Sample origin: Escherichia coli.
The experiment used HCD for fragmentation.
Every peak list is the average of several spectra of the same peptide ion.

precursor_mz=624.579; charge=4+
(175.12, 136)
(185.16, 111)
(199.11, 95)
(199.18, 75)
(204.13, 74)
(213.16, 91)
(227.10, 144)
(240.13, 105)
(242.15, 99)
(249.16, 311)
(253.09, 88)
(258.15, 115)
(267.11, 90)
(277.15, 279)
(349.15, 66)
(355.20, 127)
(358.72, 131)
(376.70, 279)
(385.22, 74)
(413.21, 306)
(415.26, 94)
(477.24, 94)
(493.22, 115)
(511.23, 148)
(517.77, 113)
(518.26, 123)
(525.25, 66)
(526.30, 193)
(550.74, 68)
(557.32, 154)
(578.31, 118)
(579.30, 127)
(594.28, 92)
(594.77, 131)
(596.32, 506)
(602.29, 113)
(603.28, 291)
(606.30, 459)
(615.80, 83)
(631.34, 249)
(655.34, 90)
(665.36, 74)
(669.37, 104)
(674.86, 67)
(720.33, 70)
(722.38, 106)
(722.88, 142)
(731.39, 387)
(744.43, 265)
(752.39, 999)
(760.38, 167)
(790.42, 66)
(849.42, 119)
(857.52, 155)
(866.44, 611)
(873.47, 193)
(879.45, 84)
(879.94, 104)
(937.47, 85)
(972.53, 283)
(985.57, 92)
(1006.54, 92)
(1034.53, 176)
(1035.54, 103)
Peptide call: PEKYLLLQQFSNPANPEIHEK, probability 0.99
Modifications: none
Elemental formula: C114H175N29O34
Intensity explained: 57%
Cleavages seen: 15 of 20
Protein: Cysteine synthase A (cysK, P0ABK5)
Residues: 135-155
Organism: Escherichia coli
Order taken from the database: P1-E2, F10-N12, H19-K21
Peak labels: 752.39: y6, 866.44: y7, 731.39: b12++, 249.16: int YL-CO, 413.21: y3, 277.15: int YL, 376.70: y6++, 744.43: b6, 631.34: b5, 526.30: y4, 1034.53: y9, 857.52: b7, 557.32: b9++, 227.10: b2, 722.88: b12-NH3++, 355.20: b3, 518.26: b4, 258.15: y2-H2O, 517.77: y9++, 722.38: b12-H2O++, 1035.54: y9 iso1, 242.15: int LQ, 199.11: a2, 477.24: int PEIH, 985.57: b8, 655.34: y5, 267.11: int HE, 937.47: y8, 665.36: b11-H2O++, 349.15: int FSN